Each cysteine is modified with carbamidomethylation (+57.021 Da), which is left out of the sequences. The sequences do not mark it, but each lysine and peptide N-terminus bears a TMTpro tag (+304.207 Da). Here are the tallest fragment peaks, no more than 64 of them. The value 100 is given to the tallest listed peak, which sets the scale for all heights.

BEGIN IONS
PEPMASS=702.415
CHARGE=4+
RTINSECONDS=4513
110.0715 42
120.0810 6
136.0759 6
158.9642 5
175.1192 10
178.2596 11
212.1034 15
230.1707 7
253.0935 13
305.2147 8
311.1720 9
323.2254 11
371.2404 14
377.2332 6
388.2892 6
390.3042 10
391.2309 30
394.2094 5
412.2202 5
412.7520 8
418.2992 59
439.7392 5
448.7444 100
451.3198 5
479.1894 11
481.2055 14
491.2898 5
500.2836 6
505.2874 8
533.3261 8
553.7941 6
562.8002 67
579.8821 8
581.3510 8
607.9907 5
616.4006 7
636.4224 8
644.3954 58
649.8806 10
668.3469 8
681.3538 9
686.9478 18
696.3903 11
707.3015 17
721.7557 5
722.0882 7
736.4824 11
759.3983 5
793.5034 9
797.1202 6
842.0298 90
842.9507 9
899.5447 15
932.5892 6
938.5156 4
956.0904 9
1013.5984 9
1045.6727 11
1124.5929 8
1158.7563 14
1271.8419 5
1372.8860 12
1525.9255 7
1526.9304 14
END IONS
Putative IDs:
* IPEHDLDPNVTIILKEPVR | very strong
Modifications: only the fixed ones
Intensity explained: 82%
Backbone bonds with an ion: 16 of 18
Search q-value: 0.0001
Protein match: Ribosome-binding protein 1 (Rrbp1, Q99PL5)
Location: 83-101
Species: Mus musculus
Precursor neutral mass: 2805.631 Da
Stretches of unproven order: P2-E3, P17-V18
Fragment matches: {"448.7444": "b5(2+)", "842.0298": "y12(2+)", "562.8002": "b7(2+)", "418.2992": "b1", "644.3954": "b3", "110.0715": "immonium H", "391.2309": "b4(2+)", "686.9478": "y9(2+)", "707.3015": "internal PEHDLD", "899.5447": "y13(2+)", "212.1034": "internal PN", "481.2055": "internal HDLD", "1158.7563": "y7", "371.2404": "y3", "253.0935": "internal HD", "1372.8860": "y9", "1045.6727": "y6", "479.1894": "internal PEHD", "736.4824": "y10(2+)", "390.3042": "a1", "175.1192": "y1", "956.0904": "y14(2+)", "311.1720": "internal PNV", "1013.5984": "y15(2+)", "793.5034": "y11(2+)", "305.2147": "intact tag", "1124.5929": "b7", "505.2874": "b6(2+)", "579.8821": "y7(2+)", "668.3469": "b9(2+)", "636.4224": "y8(2+)", "616.4006": "a3", "722.0882": "y16(3+) isotope", "553.7941": "b7-H2O(2+)", "797.1202": "y18(3+)", "932.5892": "y5", "500.2836": "y4", "439.7392": "b5-H2O(2+)", "1271.8419": "y8", "759.3983": "b11-H2O(2+)", "412.2202": "internal PNVT", "721.7557": "y16(3+)"}

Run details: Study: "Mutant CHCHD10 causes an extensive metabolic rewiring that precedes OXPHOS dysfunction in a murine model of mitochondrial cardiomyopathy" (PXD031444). The sample under study is from Mus musculus. Recorded for this sample: material: heart. Digested with trypsin. Spectra from Orbitrap Fusion Lumos, fragmentation method HCD.